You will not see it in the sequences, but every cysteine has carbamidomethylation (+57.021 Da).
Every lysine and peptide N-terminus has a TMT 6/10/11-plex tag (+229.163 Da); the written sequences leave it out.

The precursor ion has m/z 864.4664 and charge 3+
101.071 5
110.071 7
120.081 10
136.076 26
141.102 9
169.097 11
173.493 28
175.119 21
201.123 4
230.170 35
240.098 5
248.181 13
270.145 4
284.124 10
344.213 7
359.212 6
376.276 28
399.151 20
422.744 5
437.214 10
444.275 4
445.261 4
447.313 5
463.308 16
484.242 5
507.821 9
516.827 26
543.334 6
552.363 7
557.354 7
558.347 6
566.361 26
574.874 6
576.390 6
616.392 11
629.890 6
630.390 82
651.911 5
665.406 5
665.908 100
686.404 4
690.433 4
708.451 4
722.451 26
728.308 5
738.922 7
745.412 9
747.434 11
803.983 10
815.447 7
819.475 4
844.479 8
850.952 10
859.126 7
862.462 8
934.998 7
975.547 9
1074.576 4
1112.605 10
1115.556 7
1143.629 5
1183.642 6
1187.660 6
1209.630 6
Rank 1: NTLQEANDILNNLKDFDR
Match probability: 0.90
Mods: only the fixed ones; Elemental formula: C106[13C]8H185N29[15N]2O37; Precursor error: +0.7 ppm; Explained intensity: 16%; Backbone bonds with an ion: 8 of 17; Precursor neutral mass: 2590.377 Da; Stretches of unproven order: A6-D8, I9-D15, F16-D17
Explained peaks:
* 101.071 = imm Q
* 120.081 = imm F
* 175.119 = y1+
* 230.170 = tag ion
* 344.213 = b1+
* 437.214 = y3+
* 445.261 = b2+
* 558.347 = b3+
* 686.404 = b4+
* 738.922 = y10++
* 815.447 = b5+
* 1115.556 = b8+

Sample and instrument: Biological source: Sus scrofa domesticus. Sample conditions: strain: Large White; material: myocardial tissue. Digest: trypsin. MS/MS on Orbitrap Fusion, fragmentation by HCD.